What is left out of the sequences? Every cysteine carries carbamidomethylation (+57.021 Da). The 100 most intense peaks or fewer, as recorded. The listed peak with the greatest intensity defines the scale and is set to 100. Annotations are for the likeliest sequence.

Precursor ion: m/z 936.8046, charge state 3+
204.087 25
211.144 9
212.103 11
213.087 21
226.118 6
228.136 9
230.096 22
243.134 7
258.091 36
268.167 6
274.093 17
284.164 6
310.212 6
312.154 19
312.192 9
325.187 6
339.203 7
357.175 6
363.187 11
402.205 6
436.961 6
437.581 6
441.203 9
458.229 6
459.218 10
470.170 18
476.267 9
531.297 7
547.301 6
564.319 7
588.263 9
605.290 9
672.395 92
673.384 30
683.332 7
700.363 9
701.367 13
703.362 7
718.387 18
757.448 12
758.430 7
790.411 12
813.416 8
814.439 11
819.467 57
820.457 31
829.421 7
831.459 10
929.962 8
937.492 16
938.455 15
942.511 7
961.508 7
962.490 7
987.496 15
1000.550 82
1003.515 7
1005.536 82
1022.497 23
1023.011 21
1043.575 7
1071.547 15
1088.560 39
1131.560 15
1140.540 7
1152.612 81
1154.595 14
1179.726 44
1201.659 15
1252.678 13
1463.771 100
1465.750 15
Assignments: 363.187 y3 +SEK, 476.267 y4 +L, 672.395 y6 +PV, 819.467 y7 +F, 1005.536 y8 +W, 1152.612 y9 +F, 1463.771 y12 +PDV, 605.290 b5, 718.387 b6 +L, 831.459 b7 +L, 1088.560 b9 +EQ, 588.263 b5-NH3, 700.363 b6-H2O, 814.439 b7-NH3, 942.511 b8-H2O, 1071.547 b9-NH3, 213.087 internal PD, 226.118 internal QP, 228.136 internal NL, 230.096 internal PC-CO, 243.134 internal LE, 258.091 internal PC, 310.212 internal PVL, 312.154 internal PDV, 357.175 internal ENL, 470.170 internal PCPD
Best hit: IFTENLLEQPCPDVFWFPVLSEK [99%]
Modifications: only the fixed ones
Error: +1.4 ppm
Matched intensity: 53%
Backbone bonds with an ion: 11 of 22
Protein's organism: Danio rerio
Precursor neutral mass: 2807.392 Da
Order not fixed by the main ion series: I1-N5, E8-Q9, P10-C11, P12-V14, P18-V19, S21-K23

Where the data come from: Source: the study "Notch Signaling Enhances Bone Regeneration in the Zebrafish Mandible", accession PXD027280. This one is from Danio rerio. Recorded for this sample: material: regenerating mandible tissue. The protease here was trypsin. MS instrument: Q Exactive HF. Peaks come from MaxQuant's processed lists, in which most multiply charged fragments are given as 1+.